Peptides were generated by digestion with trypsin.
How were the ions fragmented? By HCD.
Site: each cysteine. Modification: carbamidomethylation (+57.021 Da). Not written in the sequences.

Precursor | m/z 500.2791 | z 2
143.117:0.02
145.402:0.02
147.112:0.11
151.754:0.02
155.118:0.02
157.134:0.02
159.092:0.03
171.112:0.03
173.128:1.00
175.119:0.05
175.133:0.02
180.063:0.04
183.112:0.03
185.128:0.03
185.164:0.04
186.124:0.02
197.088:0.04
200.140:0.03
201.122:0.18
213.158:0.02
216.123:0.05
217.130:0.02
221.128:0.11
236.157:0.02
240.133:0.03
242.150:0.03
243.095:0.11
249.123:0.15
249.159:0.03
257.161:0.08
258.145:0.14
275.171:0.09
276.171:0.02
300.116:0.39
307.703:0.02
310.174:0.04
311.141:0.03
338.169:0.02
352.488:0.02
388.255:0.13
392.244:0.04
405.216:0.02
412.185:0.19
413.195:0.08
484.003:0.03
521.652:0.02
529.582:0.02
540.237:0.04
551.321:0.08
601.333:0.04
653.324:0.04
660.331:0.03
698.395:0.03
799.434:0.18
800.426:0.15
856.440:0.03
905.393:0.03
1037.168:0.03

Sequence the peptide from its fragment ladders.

In neutral form, the 2+ precursor at m/z 500.2791 has a mass of 998.544 Da.

y ions read from the C-terminal end; the starting point is water plus a proton (19.018):
y1 147.112: +128.094 = K
y2 275.171: +128.059 = Q
y3 388.255: +113.084 = L/I
y4 551.321: +163.066 = Y
y5 698.395: +147.074 = F
y6 799.434: +101.039 = T
Intact peptide (MH+) less the final y ion: 200.12 = tentatively L/I + S, or T + V, order unknown

Reading, N- to C-terminus: <200.12>TFYLQK (unresolved stretches are given as masses). Mass does not tell L from I, so L stands for either.

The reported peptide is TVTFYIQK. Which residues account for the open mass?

Gap 200.12 -> TV (200.116)
Whole peptide: calculated 998.544 Da, measured 998.544.

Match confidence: 0.99
Assigned peaks: y1 (147.11); a2 (173.13); b2-H2O (183.11); b2 (201.12); int TF-CO (221.13); int IQ (242.15); int TF (249.12); y2-H2O (257.16); y2-NH3 (258.15); y2 (275.17); int FY (311.14); y3 (388.26); int YIQ (405.22); int TFY (412.19); y4 (551.32); y5 (698.40); y6 (799.43)